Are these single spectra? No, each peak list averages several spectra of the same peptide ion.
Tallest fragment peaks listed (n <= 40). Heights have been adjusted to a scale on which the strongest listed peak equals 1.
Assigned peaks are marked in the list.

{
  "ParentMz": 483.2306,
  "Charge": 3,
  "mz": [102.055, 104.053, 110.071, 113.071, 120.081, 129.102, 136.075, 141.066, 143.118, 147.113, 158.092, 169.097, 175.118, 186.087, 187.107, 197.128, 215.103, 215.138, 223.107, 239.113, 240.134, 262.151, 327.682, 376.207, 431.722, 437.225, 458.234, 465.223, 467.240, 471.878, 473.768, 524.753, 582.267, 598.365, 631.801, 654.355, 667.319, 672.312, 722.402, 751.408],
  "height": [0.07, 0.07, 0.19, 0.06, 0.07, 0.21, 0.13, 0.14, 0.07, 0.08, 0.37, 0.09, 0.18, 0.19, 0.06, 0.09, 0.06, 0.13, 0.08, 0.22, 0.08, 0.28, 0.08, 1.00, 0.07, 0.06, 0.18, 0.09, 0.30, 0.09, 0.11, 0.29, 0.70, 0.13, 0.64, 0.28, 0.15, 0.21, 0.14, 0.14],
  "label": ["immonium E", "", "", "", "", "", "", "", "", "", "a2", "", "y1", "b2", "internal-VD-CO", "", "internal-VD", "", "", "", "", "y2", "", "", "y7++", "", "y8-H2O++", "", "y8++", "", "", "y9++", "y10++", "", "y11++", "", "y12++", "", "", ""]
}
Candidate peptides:
  NAVDN[+0.9840]ASREVESR | 0.99
Modified residues: deamidation on N5
Elemental formula: C56H94N20O25
Intensity explained: 47%
Source protein: Nucleotide-binding protein YajQ (yajQ, P0A8E7)

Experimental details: Source species: Escherichia coli. Which fragmentation method? HCD.